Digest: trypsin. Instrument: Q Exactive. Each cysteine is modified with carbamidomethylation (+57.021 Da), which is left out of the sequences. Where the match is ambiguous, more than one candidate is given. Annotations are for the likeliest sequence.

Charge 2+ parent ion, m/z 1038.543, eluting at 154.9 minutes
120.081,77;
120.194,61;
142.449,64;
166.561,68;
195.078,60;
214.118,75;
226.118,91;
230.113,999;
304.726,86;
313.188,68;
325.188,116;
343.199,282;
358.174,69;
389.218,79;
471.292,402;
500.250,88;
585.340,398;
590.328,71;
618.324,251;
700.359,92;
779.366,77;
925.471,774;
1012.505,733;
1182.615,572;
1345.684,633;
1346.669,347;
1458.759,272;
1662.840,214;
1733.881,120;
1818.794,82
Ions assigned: b2 (230.113), y8 (925.471), y9 (1012.505), y12 (1345.684), y11 (1182.615), y4 (471.292), y5 (585.340), b3 (343.199), y13 (1458.759), b6 (618.324), y15 (1662.840), y16 (1733.881), b3-H2O (325.188), y6 (700.359), internal PQ (226.118), internal IAGF (389.218), F immonium (120.081), a6 (590.328), internal QIA (313.188)
Best hit: TQIAGFLYGLSPQDNPQVK [0.99]
Modifications: none; Formula: C94H146N24O29; Backbone bonds with an ion: 11 of 18; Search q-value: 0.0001; Neutral mass: 2075.071 Da; Stretches of unproven order: T1-Q2, G5-F6, G9-L10, P12-Q13, P16-K19